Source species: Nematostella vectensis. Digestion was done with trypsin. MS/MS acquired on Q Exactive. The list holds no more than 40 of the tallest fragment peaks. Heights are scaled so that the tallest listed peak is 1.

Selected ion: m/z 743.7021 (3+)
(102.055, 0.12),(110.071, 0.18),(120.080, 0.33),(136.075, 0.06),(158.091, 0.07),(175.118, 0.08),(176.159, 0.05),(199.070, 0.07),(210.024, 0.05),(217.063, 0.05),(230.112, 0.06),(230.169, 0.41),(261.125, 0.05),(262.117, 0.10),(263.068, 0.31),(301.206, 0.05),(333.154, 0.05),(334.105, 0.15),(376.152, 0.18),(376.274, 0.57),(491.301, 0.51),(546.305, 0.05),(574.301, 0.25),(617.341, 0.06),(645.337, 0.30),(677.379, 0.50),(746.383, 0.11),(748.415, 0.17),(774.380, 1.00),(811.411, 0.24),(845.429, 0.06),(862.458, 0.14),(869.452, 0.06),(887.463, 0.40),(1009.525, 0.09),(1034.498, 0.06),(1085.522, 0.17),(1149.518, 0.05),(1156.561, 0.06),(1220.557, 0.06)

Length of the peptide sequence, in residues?
Number of residues: 16.

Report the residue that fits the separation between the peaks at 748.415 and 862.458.
It works out to 114.043, which fits asparagine (N) (residue mass 114.043).

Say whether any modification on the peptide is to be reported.
Yes, this peptide has a TMT 6/10/11-plex tag on the N-terminus, oxidation on M8 and a TMT 6/10/11-plex tag on K16.

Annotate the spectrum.
376.274 y1, 491.301 y2, 677.379 y3, 748.415 y4, 862.458 y5, 1009.525 y6, 301.206 b1, 574.301 b4, 645.337 b5, 774.380 b6, 887.463 b7, 1034.498 b8, 1149.518 b9, 1220.557 b10, 845.429 y5-NH3, 869.452 b7-H2O, 1085.522 b9-CH4SO, 1156.561 b10-CH4SO, 546.305 a4, 617.341 a5, 746.383 a6, 261.125 int IM[Oxidation], 262.117 int FN, 263.068 int M[Oxidation]D, 333.154 int AFN, 334.105 int M[Oxidation]DA, 376.152 int IM[Oxidation]D, 102.055 imm(E), 120.080 imm(F), 230.169 tag ion

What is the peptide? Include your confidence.
[TMT6plex]-AGSEAEIM[Oxidation]DAFNAWDK[TMT6plex]
Confidence: 0.99
Other candidates: none

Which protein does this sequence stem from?
EF-hand domain-containing protein (NEMVEDRAFT_v1g247005, A7SRU9), residues 75 to 90.

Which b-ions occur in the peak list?
b1, b4, b5, b6, b7, b8, b9 and b10.

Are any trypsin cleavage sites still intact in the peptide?
None were missed.